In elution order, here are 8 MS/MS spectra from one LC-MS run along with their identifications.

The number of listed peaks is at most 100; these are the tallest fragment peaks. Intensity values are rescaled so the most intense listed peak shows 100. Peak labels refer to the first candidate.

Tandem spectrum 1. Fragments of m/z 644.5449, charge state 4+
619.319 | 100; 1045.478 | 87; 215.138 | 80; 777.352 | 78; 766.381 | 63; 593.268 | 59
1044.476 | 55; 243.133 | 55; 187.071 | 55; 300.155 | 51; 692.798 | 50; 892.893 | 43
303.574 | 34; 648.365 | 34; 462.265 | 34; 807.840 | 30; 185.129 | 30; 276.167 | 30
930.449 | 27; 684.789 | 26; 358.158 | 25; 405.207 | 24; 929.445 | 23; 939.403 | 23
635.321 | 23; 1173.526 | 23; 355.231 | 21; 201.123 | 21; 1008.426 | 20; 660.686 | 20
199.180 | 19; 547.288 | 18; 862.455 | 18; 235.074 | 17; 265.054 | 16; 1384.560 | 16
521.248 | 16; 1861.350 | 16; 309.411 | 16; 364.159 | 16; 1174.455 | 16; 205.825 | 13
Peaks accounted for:
m/z 276.167: y2
m/z 405.207: y3
m/z 593.268: y5
m/z 777.352: y7
m/z 692.798: y13++
m/z 807.840: y15++
m/z 892.893: y17++
m/z 187.071: b2
m/z 300.155: b3
Peptide call: GELLGC(+71.04)FGLTEPNHGSDPSGMETR [probable]
Likely also present: IEDYFPEFAR (2+, m/z 643.81): b2 243.133, b3 358.158, y5 619.319, y6 766.381, y7 929.445, y8 1044.476

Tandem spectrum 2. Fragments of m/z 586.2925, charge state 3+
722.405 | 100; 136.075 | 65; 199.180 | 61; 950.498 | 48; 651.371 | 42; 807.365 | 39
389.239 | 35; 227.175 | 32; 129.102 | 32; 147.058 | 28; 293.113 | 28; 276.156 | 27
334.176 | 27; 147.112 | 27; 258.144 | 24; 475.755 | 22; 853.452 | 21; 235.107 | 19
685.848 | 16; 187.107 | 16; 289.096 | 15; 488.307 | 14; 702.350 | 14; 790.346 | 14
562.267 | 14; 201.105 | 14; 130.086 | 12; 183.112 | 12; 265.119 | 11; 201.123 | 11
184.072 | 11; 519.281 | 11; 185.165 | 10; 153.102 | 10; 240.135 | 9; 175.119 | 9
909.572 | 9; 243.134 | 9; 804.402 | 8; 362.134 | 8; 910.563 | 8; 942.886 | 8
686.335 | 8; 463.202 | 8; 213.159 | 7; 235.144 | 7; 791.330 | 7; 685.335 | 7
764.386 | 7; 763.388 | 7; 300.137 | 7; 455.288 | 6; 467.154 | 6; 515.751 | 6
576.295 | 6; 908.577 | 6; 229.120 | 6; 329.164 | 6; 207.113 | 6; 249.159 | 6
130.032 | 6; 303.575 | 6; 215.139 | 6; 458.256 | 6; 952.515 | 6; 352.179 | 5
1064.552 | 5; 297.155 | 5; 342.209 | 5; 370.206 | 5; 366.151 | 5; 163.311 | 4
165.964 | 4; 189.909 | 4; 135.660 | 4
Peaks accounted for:
m/z 147.112: y1
m/z 276.156: y2
m/z 389.239: y3
m/z 488.307: y4
m/z 651.371: y5
m/z 722.405: y6
m/z 853.452: y7
m/z 950.498: y8
m/z 475.755: y8++
m/z 1064.552: y9
m/z 227.175: b2
m/z 519.281: b4
m/z 807.365: b6
m/z 129.102: y1-H2O
m/z 130.086: y1-NH3
m/z 258.144: y2-H2O
m/z 790.346: b6-NH3
m/z 199.180: a2
m/z 185.165: internal-VI-CO
m/z 207.113: internal-AY-CO
m/z 213.159: internal-VI
m/z 215.139: internal-IE-CO
m/z 235.107: internal-AY
m/z 243.134: internal-IE
m/z 265.119: internal-YE-CO
m/z 289.096: internal-C(+71.04)N
m/z 293.113: internal-YE
m/z 300.137: internal-PMA
m/z 334.176: internal-AYV
m/z 463.202: internal-PMAY
m/z 562.267: internal-PMAYV
m/z 136.075: Imm-Y
Peptide call: LLYEC(+71.04)NPMAYVIEK [confident]

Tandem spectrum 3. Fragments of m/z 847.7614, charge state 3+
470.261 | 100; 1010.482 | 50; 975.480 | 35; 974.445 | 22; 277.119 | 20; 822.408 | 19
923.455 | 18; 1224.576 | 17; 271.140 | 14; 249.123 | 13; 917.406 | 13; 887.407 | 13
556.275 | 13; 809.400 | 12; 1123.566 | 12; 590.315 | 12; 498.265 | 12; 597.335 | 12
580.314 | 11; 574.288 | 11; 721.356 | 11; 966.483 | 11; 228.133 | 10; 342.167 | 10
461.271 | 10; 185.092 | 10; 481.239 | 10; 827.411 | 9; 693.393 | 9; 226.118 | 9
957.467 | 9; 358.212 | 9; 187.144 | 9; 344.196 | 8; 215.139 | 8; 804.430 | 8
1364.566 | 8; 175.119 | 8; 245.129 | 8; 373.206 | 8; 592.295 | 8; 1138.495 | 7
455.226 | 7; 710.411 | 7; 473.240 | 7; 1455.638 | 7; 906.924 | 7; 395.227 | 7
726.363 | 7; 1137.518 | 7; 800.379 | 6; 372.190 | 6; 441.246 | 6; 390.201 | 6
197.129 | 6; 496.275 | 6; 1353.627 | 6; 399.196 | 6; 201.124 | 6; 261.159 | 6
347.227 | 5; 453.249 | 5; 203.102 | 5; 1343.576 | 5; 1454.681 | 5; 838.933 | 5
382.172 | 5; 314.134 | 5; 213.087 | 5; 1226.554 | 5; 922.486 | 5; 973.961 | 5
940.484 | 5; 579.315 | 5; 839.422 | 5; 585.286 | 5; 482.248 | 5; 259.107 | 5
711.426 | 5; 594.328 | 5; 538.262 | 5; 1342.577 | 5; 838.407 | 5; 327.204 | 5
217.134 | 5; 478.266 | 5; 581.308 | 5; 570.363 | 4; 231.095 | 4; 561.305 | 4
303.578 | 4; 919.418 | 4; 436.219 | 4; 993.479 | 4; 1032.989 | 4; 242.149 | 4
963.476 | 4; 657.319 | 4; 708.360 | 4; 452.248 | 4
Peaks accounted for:
m/z 347.227: y3
m/z 461.271: y4
m/z 590.315: y5
m/z 721.356: y6
m/z 822.408: y7
m/z 923.455: y8
m/z 1010.482: y9
m/z 1123.566: y10
m/z 1454.681: y13
m/z 975.480: y18++
m/z 277.119: b2
m/z 390.201: b3
m/z 592.295: b5
m/z 966.483: y18-H2O++
m/z 259.107: b2-H2O
m/z 372.190: b3-H2O
m/z 473.240: b4-H2O
m/z 574.288: b5-H2O
m/z 249.123: a2
m/z 395.227: internal-PPSI
m/z 496.275: internal-PPSIT
Peptide call: EFLTTPPSITTETISTTMENSLK [confident]

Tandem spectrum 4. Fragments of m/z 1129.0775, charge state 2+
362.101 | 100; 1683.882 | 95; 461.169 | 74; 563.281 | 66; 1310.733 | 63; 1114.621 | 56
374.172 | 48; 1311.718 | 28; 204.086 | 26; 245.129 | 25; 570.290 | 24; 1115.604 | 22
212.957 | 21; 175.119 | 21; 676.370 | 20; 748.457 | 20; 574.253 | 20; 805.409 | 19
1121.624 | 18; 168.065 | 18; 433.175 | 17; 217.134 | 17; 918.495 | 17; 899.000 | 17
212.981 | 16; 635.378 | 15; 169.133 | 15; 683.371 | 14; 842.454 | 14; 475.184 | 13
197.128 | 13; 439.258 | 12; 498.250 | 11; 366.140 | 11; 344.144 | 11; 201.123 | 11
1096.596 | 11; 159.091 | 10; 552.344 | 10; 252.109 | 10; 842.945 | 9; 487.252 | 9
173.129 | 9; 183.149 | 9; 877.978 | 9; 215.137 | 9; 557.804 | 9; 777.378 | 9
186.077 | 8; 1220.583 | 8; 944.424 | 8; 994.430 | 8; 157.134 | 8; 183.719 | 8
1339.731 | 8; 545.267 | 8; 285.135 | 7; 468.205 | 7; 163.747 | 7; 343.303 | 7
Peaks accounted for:
m/z 563.281: y5
m/z 676.370: y6
m/z 805.409: y7
m/z 918.495: y8
m/z 1114.621: y10
m/z 557.804: y10++
m/z 1310.733: y12
m/z 1683.882: y15
m/z 842.454: y15++
m/z 899.000: y16++
m/z 362.101: b3
m/z 461.169: b4
m/z 574.253: b5
m/z 545.267: y5-H2O
m/z 1096.596: y10-H2O
m/z 433.175: a4
m/z 169.133: internal-PV-CO
m/z 197.128: internal-PV
m/z 217.134: internal-PF-CO
m/z 245.129: internal-PF
m/z 374.172: internal-PFE
m/z 439.258: internal-PVIE
m/z 487.252: internal-LPFE
m/z 570.290: internal-PFEPV
m/z 635.378: internal-PVPVIE
Peptide call: DDMVLPFEPVPVIEIPDFGK [probable]

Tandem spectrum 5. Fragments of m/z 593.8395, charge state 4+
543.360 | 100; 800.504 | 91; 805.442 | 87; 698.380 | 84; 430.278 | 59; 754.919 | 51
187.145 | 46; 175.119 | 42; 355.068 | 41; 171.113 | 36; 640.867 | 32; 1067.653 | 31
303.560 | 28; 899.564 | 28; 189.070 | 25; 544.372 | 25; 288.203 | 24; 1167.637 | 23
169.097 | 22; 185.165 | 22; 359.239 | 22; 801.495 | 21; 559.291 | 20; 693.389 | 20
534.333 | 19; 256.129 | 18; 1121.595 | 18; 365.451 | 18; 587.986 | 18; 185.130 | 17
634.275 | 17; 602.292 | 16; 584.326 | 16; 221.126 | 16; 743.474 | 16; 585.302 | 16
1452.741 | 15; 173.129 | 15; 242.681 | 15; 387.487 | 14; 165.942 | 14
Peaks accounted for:
m/z 175.119: y1
m/z 288.203: y2
m/z 359.239: y3
m/z 430.278: y4
m/z 543.360: y5
m/z 743.474: y7
m/z 800.504: y8
m/z 899.564: y9
m/z 1067.653: y11
m/z 534.333: y11++
m/z 189.070: b2
m/z 559.291: b6
m/z 693.389: y14-NH3++
m/z 256.129: internal-SPA
Peptide call: GMLTGVIAGAVFTSPAVGSILAAIR [probable]

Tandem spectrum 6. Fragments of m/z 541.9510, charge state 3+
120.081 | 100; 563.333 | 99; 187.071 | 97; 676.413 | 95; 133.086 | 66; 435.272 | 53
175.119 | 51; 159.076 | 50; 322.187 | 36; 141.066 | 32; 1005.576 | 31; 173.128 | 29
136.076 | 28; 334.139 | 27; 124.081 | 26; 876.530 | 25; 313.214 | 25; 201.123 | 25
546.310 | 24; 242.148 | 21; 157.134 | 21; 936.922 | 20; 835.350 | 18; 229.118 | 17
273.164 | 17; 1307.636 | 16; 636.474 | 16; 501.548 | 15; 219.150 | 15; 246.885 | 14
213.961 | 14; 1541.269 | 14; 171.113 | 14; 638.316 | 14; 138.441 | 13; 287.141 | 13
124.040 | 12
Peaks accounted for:
m/z 175.119: y1
m/z 322.187: y2
m/z 435.272: y3
m/z 563.333: y4
m/z 676.413: y5
m/z 876.530: y7
m/z 1005.576: y8
m/z 187.071: b2
m/z 835.350: b8
m/z 546.310: y4-NH3
m/z 159.076: a2
m/z 173.128: internal-SL-CO
m/z 201.123: internal-SL
m/z 229.118: internal-VE
m/z 242.148: internal-LQ
m/z 334.139: internal-ADF
m/z 120.081: Imm-F
Peptide call: GEADFVESLLQLFR [confident]

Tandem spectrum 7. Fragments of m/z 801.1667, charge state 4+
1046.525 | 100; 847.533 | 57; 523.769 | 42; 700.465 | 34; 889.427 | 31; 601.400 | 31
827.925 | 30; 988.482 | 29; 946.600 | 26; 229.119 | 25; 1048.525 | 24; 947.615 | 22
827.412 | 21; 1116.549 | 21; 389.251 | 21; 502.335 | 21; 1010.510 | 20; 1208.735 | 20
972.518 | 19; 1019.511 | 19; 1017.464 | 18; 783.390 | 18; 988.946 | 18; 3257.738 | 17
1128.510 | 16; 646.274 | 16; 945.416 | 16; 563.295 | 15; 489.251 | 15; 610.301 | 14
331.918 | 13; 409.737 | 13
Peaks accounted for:
m/z 389.251: y3
m/z 502.335: y4
m/z 601.400: y5
m/z 700.465: y6
m/z 847.533: y7
m/z 946.600: y8
m/z 1208.735: y10
m/z 229.119: b2
m/z 889.427: b7
m/z 988.482: b8
m/z 1116.549: b9
m/z 988.946: b17-NH3++
Peptide call: VEFRPMEVQLTDFENSAYVVFVVLLTR [probable]

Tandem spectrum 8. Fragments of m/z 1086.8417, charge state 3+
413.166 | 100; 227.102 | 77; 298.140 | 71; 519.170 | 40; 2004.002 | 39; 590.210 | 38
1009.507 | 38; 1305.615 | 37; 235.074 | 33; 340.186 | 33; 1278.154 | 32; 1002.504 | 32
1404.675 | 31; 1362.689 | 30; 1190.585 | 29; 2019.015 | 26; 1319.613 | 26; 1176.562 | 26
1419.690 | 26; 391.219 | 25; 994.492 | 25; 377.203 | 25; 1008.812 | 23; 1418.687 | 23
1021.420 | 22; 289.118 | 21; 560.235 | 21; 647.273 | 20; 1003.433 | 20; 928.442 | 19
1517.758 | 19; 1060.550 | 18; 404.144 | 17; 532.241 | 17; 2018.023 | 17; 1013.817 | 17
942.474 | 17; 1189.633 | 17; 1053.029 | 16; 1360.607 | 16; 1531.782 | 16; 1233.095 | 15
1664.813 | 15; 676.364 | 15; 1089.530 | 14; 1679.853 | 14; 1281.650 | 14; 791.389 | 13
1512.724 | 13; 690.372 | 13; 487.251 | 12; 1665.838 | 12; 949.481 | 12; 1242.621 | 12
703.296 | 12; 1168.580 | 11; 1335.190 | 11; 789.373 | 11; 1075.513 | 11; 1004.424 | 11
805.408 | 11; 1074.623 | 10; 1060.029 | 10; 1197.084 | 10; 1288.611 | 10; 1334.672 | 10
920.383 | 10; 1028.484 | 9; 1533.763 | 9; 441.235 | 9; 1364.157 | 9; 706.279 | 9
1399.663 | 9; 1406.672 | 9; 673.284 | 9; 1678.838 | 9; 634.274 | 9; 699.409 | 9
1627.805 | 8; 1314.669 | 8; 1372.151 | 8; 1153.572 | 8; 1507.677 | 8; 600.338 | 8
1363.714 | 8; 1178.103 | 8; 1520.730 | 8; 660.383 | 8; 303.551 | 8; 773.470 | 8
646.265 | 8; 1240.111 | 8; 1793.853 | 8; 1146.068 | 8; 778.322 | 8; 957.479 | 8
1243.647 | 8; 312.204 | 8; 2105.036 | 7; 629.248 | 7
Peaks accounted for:
m/z 377.203: y3
m/z 676.364: y5
m/z 791.389: y6
m/z 928.442: y7
m/z 1075.513: y8
m/z 1176.562: y9
m/z 1305.615: y10
m/z 1404.675: y11
m/z 1517.758: y12
m/z 1664.813: y13
m/z 1793.853: y14
m/z 2004.002: y16
m/z 1002.504: y16++
m/z 2105.036: y17
m/z 1053.029: y17++
m/z 1146.068: y18++
m/z 1233.095: y20++
m/z 1364.157: y22++
m/z 1399.663: y23++
m/z 1512.724: y25++
m/z 1008.812: y25+++
m/z 235.074: b2
m/z 298.140: internal-PEA
m/z 340.186: internal-PLE
m/z 413.166: internal-PEAD
m/z 441.235: internal-TPLE
m/z 487.251: internal-PLEF
m/z 560.235: internal-PEADF
m/z 600.338: internal-PLEFL
m/z 699.409: internal-PLEFLV
Peptide call: SM(+15.99)PEADFSSWTPLEFLVETFHDWITEK [confident]

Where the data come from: In terms of species, the sample is from Bos taurus. Conditions of this sample: strain: German Holstein; material: kidney cortex and medulla; medium: total mixed ration, 15% crude protein. The sample was digested using trypsin. Measurements were performed with Q Exactive HF as the instrument.